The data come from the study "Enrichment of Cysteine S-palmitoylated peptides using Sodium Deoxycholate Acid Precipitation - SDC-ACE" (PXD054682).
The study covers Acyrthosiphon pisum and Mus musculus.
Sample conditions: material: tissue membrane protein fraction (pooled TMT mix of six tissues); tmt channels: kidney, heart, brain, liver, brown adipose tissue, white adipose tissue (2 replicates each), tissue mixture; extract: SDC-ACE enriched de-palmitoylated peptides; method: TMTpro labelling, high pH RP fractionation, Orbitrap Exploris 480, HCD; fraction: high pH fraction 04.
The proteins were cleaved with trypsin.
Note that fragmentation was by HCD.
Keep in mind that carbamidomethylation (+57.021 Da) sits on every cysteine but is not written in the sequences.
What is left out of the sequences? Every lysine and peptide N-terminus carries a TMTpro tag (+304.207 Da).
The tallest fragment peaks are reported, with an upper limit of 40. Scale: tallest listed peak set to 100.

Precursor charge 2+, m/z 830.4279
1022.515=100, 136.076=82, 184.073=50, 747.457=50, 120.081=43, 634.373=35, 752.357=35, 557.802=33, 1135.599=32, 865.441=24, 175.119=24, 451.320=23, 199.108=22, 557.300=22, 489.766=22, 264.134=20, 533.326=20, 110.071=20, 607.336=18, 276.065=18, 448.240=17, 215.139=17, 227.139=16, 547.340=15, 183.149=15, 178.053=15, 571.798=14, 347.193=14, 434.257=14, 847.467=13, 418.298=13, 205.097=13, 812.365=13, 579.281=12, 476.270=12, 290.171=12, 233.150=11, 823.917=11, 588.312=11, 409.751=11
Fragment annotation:
233.15  y(2) +TL
418.30  b(1) +L
533.33  b(2) +D
634.37  b(3) +T
747.46  b(4) +L
1022.52  b(6) +CD
1135.60  b(7) +L
215.14  y(2)-H2O
136.08  immonium Y
Leading candidate: LDTLCDLYETL, very high, 99%
Modifications: only the fixed ones; Molecular formula: C67[13C]7H119N13[15N]2O25S; Theoretical neutral mass: 1658.8398 Da; Error: +0.9 ppm; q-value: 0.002; Termini: one end was not made by the enzyme; Residues whose order the peaks leave open: C5-D6, Y8-E9, T10-L11